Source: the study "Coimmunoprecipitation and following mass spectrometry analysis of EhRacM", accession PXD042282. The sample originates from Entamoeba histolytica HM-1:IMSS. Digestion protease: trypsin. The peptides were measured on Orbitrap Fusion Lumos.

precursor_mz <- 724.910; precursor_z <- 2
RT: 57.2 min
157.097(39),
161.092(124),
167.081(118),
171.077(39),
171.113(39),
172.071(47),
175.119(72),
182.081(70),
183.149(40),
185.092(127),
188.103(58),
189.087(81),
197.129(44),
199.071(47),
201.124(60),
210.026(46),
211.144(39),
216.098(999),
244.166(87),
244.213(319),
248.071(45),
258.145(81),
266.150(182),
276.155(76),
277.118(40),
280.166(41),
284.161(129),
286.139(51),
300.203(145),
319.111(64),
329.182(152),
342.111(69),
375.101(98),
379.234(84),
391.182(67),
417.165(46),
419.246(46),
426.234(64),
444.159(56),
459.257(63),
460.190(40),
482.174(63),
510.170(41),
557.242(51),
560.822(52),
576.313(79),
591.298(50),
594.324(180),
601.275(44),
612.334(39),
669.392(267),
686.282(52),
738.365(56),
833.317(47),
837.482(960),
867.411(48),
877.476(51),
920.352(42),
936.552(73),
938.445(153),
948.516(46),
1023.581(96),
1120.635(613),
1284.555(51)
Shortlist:
1. TNLPSVPAPISQPK, probability 0.99
PTMs: none
Formula: C65H109N17O20
Matched intensity: 65%
From protein: p21-activated kinase (EHI_148280, A0A8U0WPI5)
Residues: 148-161
Organism: Entamoeba histolytica
Order not fixed by the main ion series: T1-N2, P7-A8, S11-Q12, P13-K14
Annotation:
216.098 b2
837.482 y8
1120.635 y11
669.392 y6
266.150 internal PAP
594.324 b6-H2O
329.182 b3
284.161 internal PSV
185.092 internal PS
167.081 internal PS-H2O
1023.581 y10
244.166 y2
379.234 internal PAPI
936.552 y9
426.234 b4
459.257 y4
201.124 internal IS
188.103 a2
560.822 y11(2+)
877.476 b9
199.071 b2-NH3
419.246 y8(2+)
197.129 internal VP
183.149 internal LP-CO
211.144 internal LP
157.097 internal PS-CO
612.334 b6